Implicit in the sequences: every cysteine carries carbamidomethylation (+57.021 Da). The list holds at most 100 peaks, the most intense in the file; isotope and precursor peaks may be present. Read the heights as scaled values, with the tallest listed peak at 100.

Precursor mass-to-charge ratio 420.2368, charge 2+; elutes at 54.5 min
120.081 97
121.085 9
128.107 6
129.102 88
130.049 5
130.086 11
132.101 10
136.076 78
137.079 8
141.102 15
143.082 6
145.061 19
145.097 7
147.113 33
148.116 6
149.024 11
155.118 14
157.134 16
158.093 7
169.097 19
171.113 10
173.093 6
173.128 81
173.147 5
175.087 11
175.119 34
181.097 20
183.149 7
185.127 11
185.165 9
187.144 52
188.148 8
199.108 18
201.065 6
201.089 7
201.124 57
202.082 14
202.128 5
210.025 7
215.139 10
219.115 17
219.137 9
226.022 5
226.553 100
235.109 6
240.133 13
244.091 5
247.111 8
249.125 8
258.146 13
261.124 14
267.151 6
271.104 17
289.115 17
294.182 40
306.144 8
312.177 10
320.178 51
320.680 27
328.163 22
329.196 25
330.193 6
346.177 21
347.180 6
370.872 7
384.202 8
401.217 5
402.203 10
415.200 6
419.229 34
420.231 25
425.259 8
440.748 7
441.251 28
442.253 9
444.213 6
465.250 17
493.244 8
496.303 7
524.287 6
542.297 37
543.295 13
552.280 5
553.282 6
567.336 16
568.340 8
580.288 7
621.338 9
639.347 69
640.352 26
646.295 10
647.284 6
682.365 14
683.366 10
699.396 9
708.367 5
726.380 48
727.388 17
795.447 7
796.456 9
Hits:
1. ISPTFFK 0.99
Theoretical neutral mass: 838.4589 Da; Precursor error: +0.2 ppm; Bonds covered: 6 of 6; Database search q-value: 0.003; Neutral mass: 838.459 Da; Specificity: one end was not made by the enzyme; Order not fixed by the main ion series: none
What each peak is:
120.081: imm F
129.102: y1-18
173.128: a2
639.347: y5
201.124: b2
320.178: y5^2+
726.380: y6
294.182: y2
542.297: y4
147.113: y1
441.251: y3
320.680: y5^2+ 13C
640.352: y5 13C
328.163: internal-PTF-18
346.177: internal-PTF
727.388: y6 13C
543.295: y4 13C
130.086: y1-17
121.085: imm F 13C
442.253: y3 13C
621.338: y5-18
493.244: internal-PTFF
148.116: y1 13C
524.287: y4-18
347.180: internal-PTF 13C
708.367: y6-18
202.128: b2 13C

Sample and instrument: The origin of the sample is Fervidobacterium pennivorans DSM 9078. Conditions of this sample: strain: DSM 9078; genome: CP003260. Enzymatic digestion was performed using trypsin. Data were collected on Orbitrap Exploris 480.